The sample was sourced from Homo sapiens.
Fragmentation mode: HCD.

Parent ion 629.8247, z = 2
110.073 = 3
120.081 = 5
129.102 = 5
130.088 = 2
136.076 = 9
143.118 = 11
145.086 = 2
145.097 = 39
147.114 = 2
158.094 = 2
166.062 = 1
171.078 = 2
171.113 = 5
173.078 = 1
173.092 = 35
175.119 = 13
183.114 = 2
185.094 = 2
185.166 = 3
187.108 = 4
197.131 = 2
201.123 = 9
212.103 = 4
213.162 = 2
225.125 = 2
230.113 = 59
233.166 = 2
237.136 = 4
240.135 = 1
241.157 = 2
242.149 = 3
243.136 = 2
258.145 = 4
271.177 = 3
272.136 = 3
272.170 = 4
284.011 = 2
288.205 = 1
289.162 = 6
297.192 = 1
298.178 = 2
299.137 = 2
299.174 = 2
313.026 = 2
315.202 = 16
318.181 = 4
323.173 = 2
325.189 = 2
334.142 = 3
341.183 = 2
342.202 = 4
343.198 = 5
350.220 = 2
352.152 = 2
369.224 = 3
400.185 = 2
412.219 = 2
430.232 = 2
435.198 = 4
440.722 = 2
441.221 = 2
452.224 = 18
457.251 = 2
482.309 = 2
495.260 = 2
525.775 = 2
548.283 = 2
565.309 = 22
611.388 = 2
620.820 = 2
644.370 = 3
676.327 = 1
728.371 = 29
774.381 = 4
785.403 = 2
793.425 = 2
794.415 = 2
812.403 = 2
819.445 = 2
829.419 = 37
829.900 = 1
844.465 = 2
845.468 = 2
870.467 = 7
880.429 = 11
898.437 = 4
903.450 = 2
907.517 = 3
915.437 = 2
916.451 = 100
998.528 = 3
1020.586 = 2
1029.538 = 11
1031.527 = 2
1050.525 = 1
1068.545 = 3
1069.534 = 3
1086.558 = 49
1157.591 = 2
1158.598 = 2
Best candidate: TAGLSTYLYNR
Match confidence: high, 99%
Modified residues: none
Theoretical neutral mass: 1257.6354 Da
Matched intensity: 78%
Taxon: Homo sapiens
Neutral mass: 1257.635 Da
Labelled peaks: 136.076 -> Y immonium; 143.118 -> internal GL-CO; 145.097 -> a2; 158.094 -> y1-NH3; 171.113 -> internal GL; 173.092 -> b2; 175.119 -> y1; 183.114 -> internal LS-H2O; 201.123 -> internal LS; 212.103 -> b3-H2O; 230.113 -> b3; 240.135 -> internal GLS-H2O; 242.149 -> internal AGL; 258.145 -> internal GLS; 272.136 -> y2-NH3; 289.162 -> y2; 315.202 -> a4; 325.189 -> b4-H2O; 334.142 -> internal STY-H2O; 343.198 -> b4; 352.152 -> internal STY; 412.219 -> b5-H2O; 430.232 -> b5; 435.198 -> y3-NH3; 452.224 -> y3; 548.283 -> y4-NH3; 565.309 -> y4; 620.820 -> precursor-H2O^2; 676.327 -> b7-H2O; 728.371 -> y5; 829.419 -> y6; 898.437 -> y7-H2O; 916.451 -> y7; 1029.538 -> y8; 1068.545 -> y9-H2O; 1069.534 -> y9-NH3; 1086.558 -> y9; 1157.591 -> y10; 1158.598 -> y10 iso1